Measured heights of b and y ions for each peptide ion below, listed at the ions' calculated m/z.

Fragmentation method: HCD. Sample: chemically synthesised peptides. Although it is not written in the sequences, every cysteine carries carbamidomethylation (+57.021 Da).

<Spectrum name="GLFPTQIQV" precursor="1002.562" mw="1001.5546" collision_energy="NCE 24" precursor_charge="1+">
<peak_mz>246.145 318.181 415.234 487.287 516.282 644.340 685.388 757.424 832.456 885.483</peak_mz>
<relInt>10 20 20 50 20 220 999 729 270 270</relInt>
<assignment>"y2" "b3" "b4" "y4" "b5" "b6" "y6" "b7" "y7" "b8"</assignment>
</Spectrum>

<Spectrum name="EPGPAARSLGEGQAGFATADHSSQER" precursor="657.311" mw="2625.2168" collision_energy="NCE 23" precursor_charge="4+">
<peak_mz>515.731 551.250 624.784 625.810 653.295 661.328 688.813 701.998 725.677 749.356 752.842 766.384 781.353 781.707 800.714 874.385</peak_mz>
<relInt>83 166 125 208 999 42 666 125 166 83 83 42 208 42 208 125</relInt>
<assignment>"y9^2+" "y10^2+" "y11^2+" "b13^2+" "y12^2+" "b14^2+" "y13^2+" "y20^3+" "y21^3+" "y22^3+" "y14^2+" "b8" "y15^2+" "y23^3+" "y24^3+" "y17^2+"</assignment>
</Spectrum>

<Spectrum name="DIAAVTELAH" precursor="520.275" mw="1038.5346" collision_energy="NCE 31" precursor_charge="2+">
<peak_mz>156.077 227.114 229.118 300.155 335.182 340.198 371.193 406.219 469.241 470.261 570.288 669.357 700.351 740.394 811.431</peak_mz>
<relInt>909 360 999 679 70 180 280 20 170 60 889 689 30 410 529</relInt>
<assignment>"y1" "y2" "b2" "b3" "y6^2+" "y3" "b4" "y8^2+" "y4" "b5" "y5" "y6" "b7" "y7" "y8"</assignment>
</Spectrum>

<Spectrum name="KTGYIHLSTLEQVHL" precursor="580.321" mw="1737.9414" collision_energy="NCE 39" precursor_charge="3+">
<peak_mz>132.102 230.150 269.161 350.692 368.229 407.235 450.235 450.751 496.288 501.274 557.816 563.319 588.822 622.338 625.330 686.367 700.378 738.414 755.407 813.462 839.462 900.494 926.494 1001.541 1039.578 1176.637 1243.668</peak_mz>
<relInt>60 30 999 130 130 50 50 30 40 30 10 190 40 50 60 30 150 40 10 30 40 10 100 20 40 30 60</relInt>
<assignment>"y1" "b2" "y2" "b6^2+" "y3" "b7^2+" "b4" "b8^2+" "y4" "b9^2+" "b10^2+" "b5" "y10^2+" "b11^2+" "y5" "b12^2+" "b6" "y6" "y13^2+" "b7" "y7" "b8" "y8" "b9" "y9" "y10" "b11"</assignment>
</Spectrum>

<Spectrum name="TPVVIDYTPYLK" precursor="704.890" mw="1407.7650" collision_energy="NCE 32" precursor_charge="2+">
<peak_mz>147.113 199.108 260.197 298.176 397.245 423.260 510.329 520.313 621.361 625.356 654.366 784.424 788.419 889.467 899.451 1012.535 1111.603 1210.672 1307.725</peak_mz>
<relInt>110 430 180 809 390 50 50 999 160 60 80 250 30 40 460 739 549 220 20</relInt>
<assignment>"y1" "b2" "y2" "b3" "b4" "y3" "b5" "y4" "y5" "b6" "y11^2+" "y6" "b7" "b8" "y7" "y8" "y9" "y10" "y11"</assignment>
</Spectrum>

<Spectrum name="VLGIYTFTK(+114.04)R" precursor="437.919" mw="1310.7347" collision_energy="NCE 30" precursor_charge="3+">
<peak_mz>175.119 213.160 270.181 333.190 383.265 417.257 465.246 518.305 647.376 665.373 766.421 929.484</peak_mz>
<relInt>220 340 180 70 60 250 100 939 70 999 999 669</relInt>
<assignment>"y1" "b2" "b3" "y4^2+" "b4" "y2" "y6^2+" "y3" "b6" "y4" "y5" "y6"</assignment>
</Spectrum>

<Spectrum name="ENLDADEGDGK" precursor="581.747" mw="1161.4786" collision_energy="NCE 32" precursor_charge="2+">
<peak_mz>147.113 204.134 244.093 319.161 357.177 376.183 460.204 505.225 620.252 691.289 806.316 919.400 1033.443</peak_mz>
<relInt>110 320 480 100 50 310 30 360 450 709 999 400 30</relInt>
<assignment>"y1" "y2" "b2" "y3" "b3" "y4" "y9^2+" "y5" "y6" "y7" "y8" "y9" "y10"</assignment>
</Spectrum>

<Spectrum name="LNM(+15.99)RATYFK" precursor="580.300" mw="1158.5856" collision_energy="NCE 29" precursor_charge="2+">
<peak_mz>147.113 228.134 294.181 352.181 433.713 457.245 466.737 523.758 531.271 558.292 629.329 703.356 866.419 932.466 1013.487</peak_mz>
<relInt>999 130 849 50 70 140 40 220 50 50 60 270 949 150 689</relInt>
<assignment>"y1" "b2" "y2" "b6^2+" "b7^2+" "y3" "y7^2+" "y8^2+" "b4" "y4" "y5" "b6" "b7" "y7" "b8"</assignment>
</Spectrum>

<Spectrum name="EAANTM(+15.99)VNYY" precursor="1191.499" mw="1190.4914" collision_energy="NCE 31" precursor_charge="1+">
<peak_mz>201.087 386.167 459.187 487.215 558.256 634.250 733.319 1010.425</peak_mz>
<relInt>278 555 333 999 278 805 500 305</relInt>
<assignment>"b2" "b4" "y3" "b5" "y4" "b6" "b7" "b9"</assignment>
</Spectrum>

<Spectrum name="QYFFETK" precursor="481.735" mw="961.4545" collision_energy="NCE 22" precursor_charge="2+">
<peak_mz>147.113 248.160 292.129 336.174 377.203 417.705 439.198 524.271 671.340 715.309 834.403</peak_mz>
<relInt>130 699 150 649 589 30 30 999 679 20 80</relInt>
<assignment>"y1" "y2" "b2" "y5^2+" "y3" "y6^2+" "b3" "y4" "y5" "b5" "y6"</assignment>
</Spectrum>

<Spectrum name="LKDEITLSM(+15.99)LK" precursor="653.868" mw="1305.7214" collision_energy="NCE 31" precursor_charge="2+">
<peak_mz>147.113 242.186 260.197 357.213 407.232 486.256 494.264 524.273 597.326 599.340 607.348 700.388 708.396 813.472 821.480 950.523 1047.539 1065.550</peak_mz>
<relInt>160 290 90 190 80 130 250 20 599 110 160 40 509 40 220 220 80 999</relInt>
<assignment>"y1" "b2" "y2" "b3" "y3" "b4" "y4" "b9^2+" "y10^2+" "b5" "y5" "b6" "y6" "b7" "y7" "y8" "b9" "y9"</assignment>
</Spectrum>

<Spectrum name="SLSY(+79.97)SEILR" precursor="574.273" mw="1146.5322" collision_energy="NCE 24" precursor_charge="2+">
<peak_mz>175.119 201.123 288.155 288.203 401.287 474.215 530.330 530.757 617.362 747.260 860.391 947.423 973.428</peak_mz>
<relInt>70 320 60 60 40 629 40 120 140 20 160 999 10</relInt>
<assignment>"y1" "b2" "b3" "y2" "y3" "y7^2+" "y4" "y8^2+" "y5" "b6" "y6" "y7" "b8"</assignment>
</Spectrum>

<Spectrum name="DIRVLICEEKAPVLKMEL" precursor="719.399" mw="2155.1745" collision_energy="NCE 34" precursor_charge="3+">
<peak_mz>132.102 229.118 385.219 392.185 415.246 520.280 597.372 633.364 664.356 710.456 712.882 762.416 818.958 829.485 870.487 883.006 900.522 999.529 1128.572 1256.667 1327.704</peak_mz>
<relInt>631 579 210 184 131 342 526 263 999 683 184 263 315 579 315 184 237 421 710 131 184</relInt>
<assignment>"y1" "b2" "b3" "y3" "y7^2+" "y4" "b5" "y5" "b11^2+" "b6" "b12^2+" "b13^2+" "b14^2+" "y7" "b7" "b15^2+" "y8" "b8" "b9" "b10" "b11"</assignment>
</Spectrum>